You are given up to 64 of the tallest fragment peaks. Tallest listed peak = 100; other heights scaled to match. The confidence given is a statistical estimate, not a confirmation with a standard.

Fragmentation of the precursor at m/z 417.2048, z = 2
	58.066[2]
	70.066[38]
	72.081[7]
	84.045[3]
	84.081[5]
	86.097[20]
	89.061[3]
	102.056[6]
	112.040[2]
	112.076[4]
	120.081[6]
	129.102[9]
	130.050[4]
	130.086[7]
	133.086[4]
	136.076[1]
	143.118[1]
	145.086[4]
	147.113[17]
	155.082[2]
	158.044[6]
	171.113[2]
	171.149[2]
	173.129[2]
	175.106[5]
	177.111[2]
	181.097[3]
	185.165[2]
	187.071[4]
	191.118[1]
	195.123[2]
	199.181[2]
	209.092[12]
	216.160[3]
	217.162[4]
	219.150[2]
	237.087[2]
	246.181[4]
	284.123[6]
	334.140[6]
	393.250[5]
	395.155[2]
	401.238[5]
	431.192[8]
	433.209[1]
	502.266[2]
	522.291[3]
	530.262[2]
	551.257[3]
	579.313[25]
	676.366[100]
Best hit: [+27.9949]-EPGEFVK
Assignment confidence: fairly confident, 90%
PTMs: formylation on the N-terminus; Formula: C38H56N8O13; Monoisotopic mass: 832.3967 Da; Backbone bonds with an ion: 6 of 6; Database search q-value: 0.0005; Order not shown by the fragments: none
Peak identities:
* 147.113 = y1
* 246.181 = y2
* 393.250 = y3
* 522.291 = y4
* 579.313 = y5
* 676.366 = y6
* 158.044 = b1
* 129.102 = y1-H2O
* 130.086 = y1-NH3
* 237.087 = b2-H2O
* 130.050 = a1
* 284.123 = a3
* 155.082 = int(PG)
* 187.071 = int(GE)
* 334.140 = int(GEF)
* 431.192 = int(PGEF)
* 433.209 = int(GEFV)
* 530.262 = int(PGEFV)
* 70.066 = P immonium
* 72.081 = V immonium
* 84.045 = E-H2O immonium
* 84.081 = K-NH3 immonium
* 102.056 = E immonium
* 120.081 = F immonium

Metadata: The sample comes from Arabidopsis thaliana. Recorded for this sample: strain: Col-0; material: root; treatment: biotin 150 µM, 1 h; extract: streptavidin pull-down of biotinylated proteins. Digest: trypsin. Run on Q Exactive HF. Note that fragments of known charge are reported as if singly charged.